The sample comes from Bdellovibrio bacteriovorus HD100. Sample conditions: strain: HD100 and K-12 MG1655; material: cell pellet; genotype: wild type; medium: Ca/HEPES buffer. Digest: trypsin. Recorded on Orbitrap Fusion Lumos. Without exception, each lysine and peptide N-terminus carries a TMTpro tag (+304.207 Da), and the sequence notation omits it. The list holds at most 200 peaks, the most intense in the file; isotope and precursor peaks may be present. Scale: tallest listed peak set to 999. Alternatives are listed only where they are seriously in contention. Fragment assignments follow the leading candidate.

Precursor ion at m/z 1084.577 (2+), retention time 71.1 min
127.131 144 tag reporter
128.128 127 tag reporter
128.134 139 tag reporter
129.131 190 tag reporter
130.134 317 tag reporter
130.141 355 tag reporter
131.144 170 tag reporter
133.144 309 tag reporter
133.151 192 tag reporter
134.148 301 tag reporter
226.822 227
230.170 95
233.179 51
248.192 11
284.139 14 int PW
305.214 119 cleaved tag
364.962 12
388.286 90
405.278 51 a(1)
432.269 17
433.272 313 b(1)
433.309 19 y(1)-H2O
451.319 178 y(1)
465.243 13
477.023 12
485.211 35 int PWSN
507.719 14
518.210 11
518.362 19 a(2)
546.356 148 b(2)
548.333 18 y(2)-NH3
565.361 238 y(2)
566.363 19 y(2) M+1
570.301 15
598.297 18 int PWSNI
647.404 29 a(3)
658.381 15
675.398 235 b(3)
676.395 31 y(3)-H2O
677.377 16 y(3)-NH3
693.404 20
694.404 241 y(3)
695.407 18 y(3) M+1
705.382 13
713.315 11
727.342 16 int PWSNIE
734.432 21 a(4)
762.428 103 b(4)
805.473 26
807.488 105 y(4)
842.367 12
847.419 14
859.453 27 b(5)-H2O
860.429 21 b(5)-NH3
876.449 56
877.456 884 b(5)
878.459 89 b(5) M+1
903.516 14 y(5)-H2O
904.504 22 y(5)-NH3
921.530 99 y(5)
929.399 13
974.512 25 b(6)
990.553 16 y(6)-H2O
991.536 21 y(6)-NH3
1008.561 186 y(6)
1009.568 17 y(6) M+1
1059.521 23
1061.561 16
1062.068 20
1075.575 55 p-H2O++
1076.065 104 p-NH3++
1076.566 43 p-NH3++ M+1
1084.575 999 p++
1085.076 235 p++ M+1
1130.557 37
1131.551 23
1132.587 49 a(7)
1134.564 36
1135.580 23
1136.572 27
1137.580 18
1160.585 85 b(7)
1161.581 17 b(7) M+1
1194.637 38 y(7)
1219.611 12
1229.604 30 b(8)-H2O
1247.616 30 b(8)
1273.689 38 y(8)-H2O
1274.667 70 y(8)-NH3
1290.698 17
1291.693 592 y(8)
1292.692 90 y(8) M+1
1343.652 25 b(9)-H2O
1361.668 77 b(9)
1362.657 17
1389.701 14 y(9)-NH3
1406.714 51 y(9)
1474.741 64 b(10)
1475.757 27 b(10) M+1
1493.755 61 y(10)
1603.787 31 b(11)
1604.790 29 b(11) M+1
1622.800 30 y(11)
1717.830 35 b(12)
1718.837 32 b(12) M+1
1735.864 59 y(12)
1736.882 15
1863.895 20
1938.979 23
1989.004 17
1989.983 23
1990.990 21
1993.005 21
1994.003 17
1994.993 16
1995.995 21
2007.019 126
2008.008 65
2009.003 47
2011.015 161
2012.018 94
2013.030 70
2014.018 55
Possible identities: {"QLESDPWSNIENK": 0.99}
Chemical formula: C83[13C]14H152N20[15N]4O31; Monoisotopic mass: 2167.1406 Da; Share of listed intensity explained: 83%; Bond coverage: 12 of 12; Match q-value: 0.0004; Protein: Small ribosomal subunit protein bS1 (rpsA, Q6MP05); Location: 468-480; Species: Bdellovibrio bacteriovorus; Order taken from the database: none